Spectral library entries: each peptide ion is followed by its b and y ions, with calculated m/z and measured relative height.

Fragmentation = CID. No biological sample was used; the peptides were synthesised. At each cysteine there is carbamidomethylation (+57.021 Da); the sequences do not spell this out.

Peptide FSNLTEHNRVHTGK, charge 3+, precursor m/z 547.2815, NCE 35
204.134	1	y2
235.108	13	b2
305.182	5	y3
349.151	10	b3
406.230	5	y7++
442.241	2	y4
462.235	7	b4
474.760	14	y8++
539.281	11	y9++
541.309	3	y5
563.282	2	b5
589.805	51	y10++
599.802	1	b10++
646.347	26	y11++
668.331	8	b11++
697.410	1	y6
703.368	87	y12++
718.855	4	b12++
746.884	100	y13++
829.384	2	b7

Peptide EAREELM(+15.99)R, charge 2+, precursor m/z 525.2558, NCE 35
175.119	6	y1
322.154	3	y2
357.188	4	b3
425.216	2	y6++
435.238	11	y3
460.735	100	y7++
486.231	7	b4
564.281	5	y4
615.273	17	b5
693.324	7	y5
728.357	5	b6
875.393	8	b7

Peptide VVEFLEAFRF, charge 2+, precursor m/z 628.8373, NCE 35
199.144	3	b2
322.187	11	y2
328.187	3	b3
465.248	4	y7++
469.256	10	y3
475.255	4	b4
529.769	7	y8++
540.293	19	y4
546.298	100	b9++
579.303	18	y9++
588.339	8	b5
669.336	8	y5
717.382	8	b6
782.420	9	y6
788.419	11	b7
929.488	6	y7
935.487	8	b8
1058.531	8	y8
1091.588	15	b9

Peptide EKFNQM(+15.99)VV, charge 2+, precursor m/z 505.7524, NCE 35
217.155	12	y2
258.145	3	b2
364.190	16	y3
397.679	7	b6++
405.213	3	b3
441.231	2	y7++
447.213	100	b7++
492.249	7	y4
519.256	2	b4
606.292	5	y5
647.315	6	b5
753.360	16	y6
794.350	10	b6
893.419	19	b7

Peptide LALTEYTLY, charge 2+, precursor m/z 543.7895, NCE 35
182.081	53	y1
185.128	2	b2
295.165	26	y2
298.213	6	b3
396.213	24	y3
399.260	7	b4
528.303	58	b5
559.276	54	y4
688.319	5	y5
691.366	34	b6
789.367	7	y6
792.414	12	b7
902.451	2	y7
905.498	100	b8
973.488	2	y8

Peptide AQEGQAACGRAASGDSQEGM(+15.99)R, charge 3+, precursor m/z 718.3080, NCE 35
329.146	5	b3
379.176	3	y3
386.167	2	b4
419.672	1	y7++
491.698	2	y9++
508.218	2	y4
514.226	3	b5
515.230	2	b10++
550.749	4	b11++
562.735	1	y11++
585.263	4	b6
586.267	9	b12++
629.783	3	b13++
636.277	2	y5
640.786	6	y12++
656.300	4	b7
658.294	2	b14++
669.297	12	y13++
723.309	2	y6
749.312	17	y14++
759.323	2	b16++
784.831	31	y15++
816.331	3	b8
820.349	29	y16++
838.336	2	y7
884.378	8	y17++
887.874	4	b18++
895.357	8	y8
912.889	44	y18++
977.411	100	y19++
982.389	13	y9
1053.427	2	y10
1124.464	2	y11

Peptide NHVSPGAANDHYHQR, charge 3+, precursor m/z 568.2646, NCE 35
252.109	21	b2
303.178	2	y2
351.178	14	b3
370.683	10	y5++
438.210	3	b4
440.236	5	y3
485.218	1	y7++
520.736	3	y8++
550.747	26	b11++
556.255	4	y9++
584.766	5	y10++
603.300	5	y4
632.279	2	b12++
633.292	36	y11++
676.808	52	y12++
700.808	1	b13++
726.342	100	y13++
740.359	4	y5
764.837	2	b14++
855.386	1	y6
963.428	3	b10

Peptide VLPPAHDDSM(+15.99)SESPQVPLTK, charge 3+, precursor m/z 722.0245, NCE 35
213.160	2	b2
391.742	11	y7++
435.258	7	y8++
458.297	29	y4
543.295	2	y10++
557.366	2	y5
583.761	1	b11++
648.282	7	b12++
685.424	1	y6
691.798	14	b13++
782.477	13	y7
804.354	4	b15++
845.415	4	b8
853.888	39	b16++
869.509	13	y8
927.931	5	y17++
976.457	100	y18++
1009.480	6	b19++
1085.584	1	y10
1295.557	1	b12
1382.589	1	b13

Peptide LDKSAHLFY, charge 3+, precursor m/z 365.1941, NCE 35
182.081	30	y1
229.118	6	b2
326.674	2	b6++
329.150	4	y2
357.213	2	b3
369.184	3	y6++
383.216	10	b7++
433.232	7	y7++
456.751	100	b8++
490.745	31	y8++
652.341	2	b6
765.425	1	b7

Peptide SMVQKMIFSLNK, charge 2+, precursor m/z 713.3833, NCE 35
219.080	11	b2
261.156	16	y2
318.148	13	b3
353.175	1	b6++
374.240	9	y3
409.717	1	b7++
426.736	3	y7++
446.207	10	b4
461.272	38	y4
483.251	2	b8++
490.784	4	y8++
526.767	2	b9++
554.813	21	y9++
574.302	11	b5
583.309	6	b10++
604.347	71	y10++
608.340	60	y5
640.331	8	b11++
669.867	11	y11++
705.342	63	b6
721.424	29	y6
818.426	34	b7
852.465	100	y7
965.495	27	b8
980.560	64	y8
1052.527	11	b9
1108.618	39	y9
1165.611	18	b10
1207.687	14	y10
1279.654	11	b11